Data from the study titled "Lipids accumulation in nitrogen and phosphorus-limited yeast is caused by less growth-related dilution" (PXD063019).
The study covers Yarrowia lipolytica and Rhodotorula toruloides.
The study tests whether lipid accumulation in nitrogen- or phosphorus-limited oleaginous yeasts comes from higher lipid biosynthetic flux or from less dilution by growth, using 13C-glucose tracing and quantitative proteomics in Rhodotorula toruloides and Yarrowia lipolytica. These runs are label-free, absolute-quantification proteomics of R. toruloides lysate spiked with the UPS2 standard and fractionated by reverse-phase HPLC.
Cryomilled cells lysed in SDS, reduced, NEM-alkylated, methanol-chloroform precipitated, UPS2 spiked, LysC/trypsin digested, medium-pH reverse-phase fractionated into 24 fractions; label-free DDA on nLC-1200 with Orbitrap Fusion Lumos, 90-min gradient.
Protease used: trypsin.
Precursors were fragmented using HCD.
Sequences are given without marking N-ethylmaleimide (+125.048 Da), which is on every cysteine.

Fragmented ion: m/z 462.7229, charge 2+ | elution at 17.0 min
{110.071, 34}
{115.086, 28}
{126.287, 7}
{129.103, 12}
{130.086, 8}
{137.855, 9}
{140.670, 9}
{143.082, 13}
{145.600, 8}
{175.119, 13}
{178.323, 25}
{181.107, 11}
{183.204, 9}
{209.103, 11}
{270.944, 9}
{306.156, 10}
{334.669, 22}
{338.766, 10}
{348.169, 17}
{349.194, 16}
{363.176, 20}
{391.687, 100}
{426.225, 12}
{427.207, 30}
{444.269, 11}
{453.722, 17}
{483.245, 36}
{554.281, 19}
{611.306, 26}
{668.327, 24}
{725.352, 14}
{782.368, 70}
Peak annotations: 175.119 [y1+], 426.225 [y4+], 483.245 [y5+], 554.281 [y6+], 611.306 [y7+], 306.156 [y7++], 668.327 [y8+], 334.669 [y8++], 725.352 [y9+], 363.176 [y9++], 782.368 [y10+], 391.687 [y10++], 427.207 [y11++], 143.082 [b2+], 115.086 [a2+], 453.722 [prec-H2O++], 110.071 [Imm-H]
Candidate: AAGGGGAGGHGR, 99%
Mods: none | Chemical formula: C35H57N17O13 | Mass error: -1.0 ppm | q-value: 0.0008 | Source protein: BY PROTMAP: gi|647401139|emb|CDR47172.1| RHTO0S14e00188g1_1 [Rhodosporidium toruloides] (FGENESH: predicted gene_2.506, A0A0K3CE67) | Taxon: Rhodotorula toruloides | Peptide ends: one end was not made by the enzyme | Order taken from the database: G9-G11